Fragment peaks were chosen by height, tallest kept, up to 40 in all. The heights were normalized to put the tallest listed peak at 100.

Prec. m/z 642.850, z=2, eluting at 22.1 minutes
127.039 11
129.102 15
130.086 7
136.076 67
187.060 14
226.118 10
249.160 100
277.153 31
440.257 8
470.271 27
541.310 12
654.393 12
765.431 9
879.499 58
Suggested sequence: YIEPQLAHSVK, probability 99%
Modifications: none | Molecular formula: C59H93N15O17 | Theoretical neutral mass: 1283.6874 Da | Matched intensity: 94% | Neutral mass: 1283.685 Da | Residues whose order the peaks leave open: Y1-I2, P4-Q5, H8-K11
Explained peaks: 470.271: y4; 541.310: y5; 654.393: y6; 879.499: y8; 440.257: y8^2; 277.153: b2; 129.102: y1-H2O; 130.086: y1-NH3; 765.431: y7-NH3; 249.160: a2; 226.118: internal PQ; 136.076: immonium Y

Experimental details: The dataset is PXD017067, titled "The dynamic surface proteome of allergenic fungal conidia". The sample: material: resting conidia. Proteolysis was carried out with trypsin. The instrument was Q Exactive.